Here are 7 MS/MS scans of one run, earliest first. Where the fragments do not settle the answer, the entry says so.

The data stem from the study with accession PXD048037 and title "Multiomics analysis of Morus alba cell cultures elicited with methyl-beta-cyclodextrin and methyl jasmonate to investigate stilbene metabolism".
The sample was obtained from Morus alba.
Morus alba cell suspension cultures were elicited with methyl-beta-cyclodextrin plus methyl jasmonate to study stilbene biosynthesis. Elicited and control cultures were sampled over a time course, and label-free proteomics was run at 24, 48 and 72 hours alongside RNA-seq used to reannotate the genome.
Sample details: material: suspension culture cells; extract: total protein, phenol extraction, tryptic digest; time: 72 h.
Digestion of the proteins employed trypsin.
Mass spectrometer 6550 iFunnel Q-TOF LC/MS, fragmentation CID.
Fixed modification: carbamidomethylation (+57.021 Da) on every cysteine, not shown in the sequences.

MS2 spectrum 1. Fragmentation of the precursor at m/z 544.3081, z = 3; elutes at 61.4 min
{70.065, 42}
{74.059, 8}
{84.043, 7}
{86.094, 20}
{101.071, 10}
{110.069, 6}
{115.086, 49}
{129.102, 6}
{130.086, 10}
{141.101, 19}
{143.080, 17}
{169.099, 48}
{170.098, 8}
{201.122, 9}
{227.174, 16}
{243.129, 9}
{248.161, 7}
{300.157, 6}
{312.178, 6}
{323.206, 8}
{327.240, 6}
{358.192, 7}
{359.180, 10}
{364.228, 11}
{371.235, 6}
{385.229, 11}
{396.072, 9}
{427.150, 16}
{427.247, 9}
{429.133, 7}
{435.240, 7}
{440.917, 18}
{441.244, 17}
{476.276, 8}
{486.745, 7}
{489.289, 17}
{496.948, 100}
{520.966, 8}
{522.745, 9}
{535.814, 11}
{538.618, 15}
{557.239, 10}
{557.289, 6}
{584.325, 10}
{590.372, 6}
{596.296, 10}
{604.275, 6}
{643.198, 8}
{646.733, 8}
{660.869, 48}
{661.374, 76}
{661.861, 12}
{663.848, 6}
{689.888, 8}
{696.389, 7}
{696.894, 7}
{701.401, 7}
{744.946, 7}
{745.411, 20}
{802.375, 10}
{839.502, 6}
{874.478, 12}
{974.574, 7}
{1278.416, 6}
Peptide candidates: {"AAPAPGPVMIHIVTEK": "strong"}
Marked peaks:
y1++ +K 74.059
y4 +VTE 476.276
y7 +IHI 839.502
y12++ 660.869
y13++ +A 696.389
y14+++ +P 496.948
b2 +AA 143.080
b8 661.374
y1-H2O 129.102
y1-NH3 130.086
a2 115.086
immonium P 70.065
immonium E-H2O 84.043
immonium L/I 86.094
immonium H 110.069
y13++ iso1 696.894

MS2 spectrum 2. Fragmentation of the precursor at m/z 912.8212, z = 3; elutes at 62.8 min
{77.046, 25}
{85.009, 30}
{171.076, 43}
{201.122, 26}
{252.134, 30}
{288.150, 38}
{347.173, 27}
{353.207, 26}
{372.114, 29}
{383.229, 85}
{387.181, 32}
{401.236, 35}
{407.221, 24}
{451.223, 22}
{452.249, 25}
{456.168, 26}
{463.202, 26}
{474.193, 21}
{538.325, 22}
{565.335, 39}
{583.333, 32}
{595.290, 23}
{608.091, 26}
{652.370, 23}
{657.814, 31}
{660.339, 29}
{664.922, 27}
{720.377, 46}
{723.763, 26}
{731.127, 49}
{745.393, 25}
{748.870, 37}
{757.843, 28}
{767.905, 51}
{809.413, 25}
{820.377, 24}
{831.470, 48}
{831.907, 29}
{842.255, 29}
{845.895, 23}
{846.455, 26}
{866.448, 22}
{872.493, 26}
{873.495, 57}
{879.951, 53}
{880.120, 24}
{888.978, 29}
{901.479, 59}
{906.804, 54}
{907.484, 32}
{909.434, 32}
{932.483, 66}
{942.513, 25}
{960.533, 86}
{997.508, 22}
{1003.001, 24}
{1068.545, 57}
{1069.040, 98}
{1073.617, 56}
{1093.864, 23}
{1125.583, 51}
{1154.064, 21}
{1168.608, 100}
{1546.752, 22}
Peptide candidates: {"VTSISLSGQSNKPNSYLSGTISPSLAK": "strong"}
Marked peaks:
y9 873.495
y10 +S 960.533
y11 +L 1073.617
y15++ 767.905
y17++ +NK 888.978
y21++ 1068.545
y23++ +SL 1168.608
b2 +VT 201.122
b3 +S 288.150
b4 +I 401.236
b18++ 932.483
y10-H2O 942.513
b4-H2O 383.229
b17-H2O++ 879.951
b20-NH3++ 1003.001
p-H2O+++ 906.804
y21++ iso1 1069.040

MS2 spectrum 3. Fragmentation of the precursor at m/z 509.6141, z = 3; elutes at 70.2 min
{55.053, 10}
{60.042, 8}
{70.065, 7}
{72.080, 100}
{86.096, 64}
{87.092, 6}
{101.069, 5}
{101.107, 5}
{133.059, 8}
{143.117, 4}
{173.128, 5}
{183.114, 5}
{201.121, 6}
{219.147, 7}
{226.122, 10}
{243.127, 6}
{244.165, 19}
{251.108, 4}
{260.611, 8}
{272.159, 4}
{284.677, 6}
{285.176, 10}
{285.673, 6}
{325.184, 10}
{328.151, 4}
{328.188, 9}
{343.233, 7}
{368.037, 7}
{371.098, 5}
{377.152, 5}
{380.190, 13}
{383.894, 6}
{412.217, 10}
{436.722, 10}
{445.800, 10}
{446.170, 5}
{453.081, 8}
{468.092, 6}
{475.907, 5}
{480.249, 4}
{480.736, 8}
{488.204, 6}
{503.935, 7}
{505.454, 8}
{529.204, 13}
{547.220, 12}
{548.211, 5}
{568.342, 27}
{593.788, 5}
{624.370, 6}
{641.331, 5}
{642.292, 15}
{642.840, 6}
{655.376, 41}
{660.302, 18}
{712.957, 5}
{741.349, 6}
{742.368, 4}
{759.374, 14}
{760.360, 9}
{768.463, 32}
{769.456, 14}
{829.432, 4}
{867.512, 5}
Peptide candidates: {"DCGLTIVLSPQVPK": "very strong"}
Marked peaks:
y2 +PK 244.165
y3 +V 343.233
y5 +PQ 568.342
y5++ 284.677
y6 +S 655.376
y6++ 328.188
y7 +L 768.463
b4 446.170
b5 +T 547.220
b6 +I 660.302
b7 +V 759.374
b5-H2O 529.204
b6-H2O 642.292
b7-H2O 741.349
p-NH3+++ 503.935
internal GLT 272.159
internal PQV 325.184
internal SPQV 412.217
immonium P 70.065
immonium V 72.080
immonium L/I 86.096
immonium K 101.107

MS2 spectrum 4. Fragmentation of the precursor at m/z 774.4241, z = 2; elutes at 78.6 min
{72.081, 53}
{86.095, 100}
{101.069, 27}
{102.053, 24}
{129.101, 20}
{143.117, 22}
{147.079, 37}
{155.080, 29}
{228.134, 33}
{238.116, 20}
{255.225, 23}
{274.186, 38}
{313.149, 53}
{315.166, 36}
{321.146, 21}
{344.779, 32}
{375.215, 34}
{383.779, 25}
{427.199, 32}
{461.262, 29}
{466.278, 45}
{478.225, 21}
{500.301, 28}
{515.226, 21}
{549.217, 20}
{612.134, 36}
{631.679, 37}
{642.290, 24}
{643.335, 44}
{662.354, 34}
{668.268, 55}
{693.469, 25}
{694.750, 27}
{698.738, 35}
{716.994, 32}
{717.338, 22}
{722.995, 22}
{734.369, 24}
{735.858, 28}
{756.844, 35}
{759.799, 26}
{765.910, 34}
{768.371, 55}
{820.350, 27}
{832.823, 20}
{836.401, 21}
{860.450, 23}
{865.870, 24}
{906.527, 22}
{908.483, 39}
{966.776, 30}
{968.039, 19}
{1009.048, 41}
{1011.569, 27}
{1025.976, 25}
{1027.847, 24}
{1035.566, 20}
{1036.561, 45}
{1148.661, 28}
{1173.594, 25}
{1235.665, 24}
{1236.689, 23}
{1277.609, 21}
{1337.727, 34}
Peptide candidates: {"GPGTSIEFSLAIVEK": "strong"}
Marked peaks:
y3 +VEK 375.215
y8 906.527
y9 +E 1035.566
y10 +I 1148.661
y11 +S 1235.665
b2 +GP 155.080
b4 +GT 313.149
b12 1173.594
y1-H2O 129.101
p-NH3++ 765.910
immonium V 72.081
immonium L/I 86.095

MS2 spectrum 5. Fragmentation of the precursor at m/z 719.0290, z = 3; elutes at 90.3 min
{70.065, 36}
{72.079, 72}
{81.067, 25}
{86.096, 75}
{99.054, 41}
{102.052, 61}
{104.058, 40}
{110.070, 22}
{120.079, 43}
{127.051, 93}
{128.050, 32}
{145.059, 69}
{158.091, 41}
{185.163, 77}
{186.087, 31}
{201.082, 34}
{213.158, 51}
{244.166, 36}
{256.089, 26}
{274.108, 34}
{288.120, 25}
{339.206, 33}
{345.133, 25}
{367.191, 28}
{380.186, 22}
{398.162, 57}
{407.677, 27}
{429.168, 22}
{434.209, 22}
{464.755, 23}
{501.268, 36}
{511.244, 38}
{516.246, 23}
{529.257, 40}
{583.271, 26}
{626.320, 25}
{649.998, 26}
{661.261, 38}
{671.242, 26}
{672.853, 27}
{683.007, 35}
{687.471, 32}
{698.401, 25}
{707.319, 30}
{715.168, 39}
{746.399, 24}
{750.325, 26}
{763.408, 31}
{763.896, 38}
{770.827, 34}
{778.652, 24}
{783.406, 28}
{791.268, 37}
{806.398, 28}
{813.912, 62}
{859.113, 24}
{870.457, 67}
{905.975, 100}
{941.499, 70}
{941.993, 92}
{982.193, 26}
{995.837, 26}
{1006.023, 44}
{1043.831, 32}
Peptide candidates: {"GSEAALTAIEMASLFEHHLK": "strong"}
Marked peaks:
y13++ 763.408
y14++ +T 813.912
y15++ +L 870.457
y16++ +A 905.975
y17++ +A 941.499
y18++ +E 1006.023
b2 +GS 145.059
b3 +E 274.108
b6 +AAL 529.257
b2-H2O 127.051
b3-H2O 256.089
b5-H2O 398.162
b6-H2O 511.244
a6 501.268
internal SEA 288.120
immonium L/I 86.096
immonium H 110.070
immonium F 120.079
y17++ iso1 941.993

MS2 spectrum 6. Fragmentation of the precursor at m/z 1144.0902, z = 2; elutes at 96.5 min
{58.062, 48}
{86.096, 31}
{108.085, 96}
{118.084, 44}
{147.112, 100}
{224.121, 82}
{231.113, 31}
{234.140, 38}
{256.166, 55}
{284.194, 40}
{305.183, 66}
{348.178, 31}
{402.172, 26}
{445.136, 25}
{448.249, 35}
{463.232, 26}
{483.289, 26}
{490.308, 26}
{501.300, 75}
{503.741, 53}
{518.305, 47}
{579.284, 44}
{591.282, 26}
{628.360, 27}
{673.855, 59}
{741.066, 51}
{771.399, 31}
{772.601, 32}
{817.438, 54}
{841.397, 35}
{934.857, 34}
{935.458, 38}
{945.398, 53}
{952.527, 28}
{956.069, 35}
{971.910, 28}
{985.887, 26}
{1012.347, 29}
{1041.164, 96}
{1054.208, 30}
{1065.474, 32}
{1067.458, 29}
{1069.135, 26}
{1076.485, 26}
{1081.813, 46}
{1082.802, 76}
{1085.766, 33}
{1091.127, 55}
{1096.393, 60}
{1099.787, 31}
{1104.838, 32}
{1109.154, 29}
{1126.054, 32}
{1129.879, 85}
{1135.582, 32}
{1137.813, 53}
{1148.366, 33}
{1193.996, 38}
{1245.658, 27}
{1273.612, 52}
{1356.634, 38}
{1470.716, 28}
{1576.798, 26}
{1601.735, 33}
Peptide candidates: {"AALYVWLEVEAHQFEPVASK": "strong"}
Marked peaks:
y1 +K 147.112
y3 +AS 305.183
y5 +PV 501.300
y13 1470.716
b3 +AAL 256.166
b5 +YV 518.305
b11 1245.658
y5-H2O 483.289
p-NH3++ 1135.582
immonium L/I 86.096

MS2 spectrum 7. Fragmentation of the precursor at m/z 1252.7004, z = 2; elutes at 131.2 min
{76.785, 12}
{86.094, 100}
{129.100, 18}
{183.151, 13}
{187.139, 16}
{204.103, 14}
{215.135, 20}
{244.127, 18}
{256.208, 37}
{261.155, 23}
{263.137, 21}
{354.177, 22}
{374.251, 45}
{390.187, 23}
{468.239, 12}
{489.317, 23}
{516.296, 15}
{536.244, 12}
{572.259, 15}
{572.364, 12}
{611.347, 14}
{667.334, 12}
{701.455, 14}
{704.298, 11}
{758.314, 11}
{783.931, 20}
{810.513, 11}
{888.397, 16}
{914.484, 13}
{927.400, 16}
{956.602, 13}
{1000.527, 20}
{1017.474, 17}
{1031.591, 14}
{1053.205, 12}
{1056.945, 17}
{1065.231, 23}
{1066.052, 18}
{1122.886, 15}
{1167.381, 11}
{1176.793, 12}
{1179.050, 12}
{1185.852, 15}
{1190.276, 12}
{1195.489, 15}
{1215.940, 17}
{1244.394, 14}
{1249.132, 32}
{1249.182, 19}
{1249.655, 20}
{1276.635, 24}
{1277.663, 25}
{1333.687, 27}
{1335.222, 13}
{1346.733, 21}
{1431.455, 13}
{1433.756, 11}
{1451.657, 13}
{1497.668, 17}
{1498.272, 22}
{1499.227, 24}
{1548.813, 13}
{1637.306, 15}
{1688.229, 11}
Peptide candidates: {"[Gln->pyro-Glu]-QRPLLIVAEDVESDALATLILNK": "weak"}
Marked peaks:
y2 +NK 261.155
y6 701.455
y9 +ALA 956.602
b12 1346.733
b13 +S 1433.756
b14 +D 1548.813
y2-NH3 244.127
b19-H2O++ 1000.527
immonium L/I 86.094